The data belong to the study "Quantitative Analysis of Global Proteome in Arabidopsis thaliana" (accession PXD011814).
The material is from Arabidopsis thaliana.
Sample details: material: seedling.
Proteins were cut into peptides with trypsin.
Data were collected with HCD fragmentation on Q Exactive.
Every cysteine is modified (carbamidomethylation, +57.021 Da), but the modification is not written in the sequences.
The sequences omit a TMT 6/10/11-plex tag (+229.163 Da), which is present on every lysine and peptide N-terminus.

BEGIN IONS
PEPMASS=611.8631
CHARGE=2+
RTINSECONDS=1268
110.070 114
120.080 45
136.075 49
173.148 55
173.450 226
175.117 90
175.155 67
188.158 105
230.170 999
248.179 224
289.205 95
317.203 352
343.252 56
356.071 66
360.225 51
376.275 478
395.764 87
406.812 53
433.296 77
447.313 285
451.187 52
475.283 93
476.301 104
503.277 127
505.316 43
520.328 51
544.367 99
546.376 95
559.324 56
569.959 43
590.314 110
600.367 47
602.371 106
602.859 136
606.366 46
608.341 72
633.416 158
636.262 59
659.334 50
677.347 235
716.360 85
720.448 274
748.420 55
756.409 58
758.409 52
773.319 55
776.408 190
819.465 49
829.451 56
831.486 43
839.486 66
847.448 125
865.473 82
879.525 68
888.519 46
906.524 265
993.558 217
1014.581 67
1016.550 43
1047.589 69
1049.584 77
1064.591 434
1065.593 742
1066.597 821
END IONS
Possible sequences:
* SWSSVAK (prob. 0.99)
Mods: only the fixed ones
Precursor mass error: -0.5 ppm
Matched intensity: 46%
Cleavages seen: 6 of 6
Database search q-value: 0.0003
Neutral mass: 1221.712 Da
Stretches of unproven order: none
What each peak is:
| m/z | ion |
|---|---|
| 376.275 | y1 |
| 447.313 | y2 |
| 546.376 | y3 |
| 633.416 | y4 |
| 720.448 | y5 |
| 906.524 | y6 |
| 317.203 | b1 |
| 503.277 | b2 |
| 590.314 | b3 |
| 677.347 | b4 |
| 776.408 | b5 |
| 847.448 | b6 |
| 888.519 | y6-H2O |
| 659.334 | b4-H2O |
| 758.409 | b5-H2O |
| 829.451 | b6-H2O |
| 289.205 | a1 |
| 475.283 | a2 |
| 748.420 | a5 |
| 602.859 | precursor-H2O 2+ |
| 230.170 | whole tag |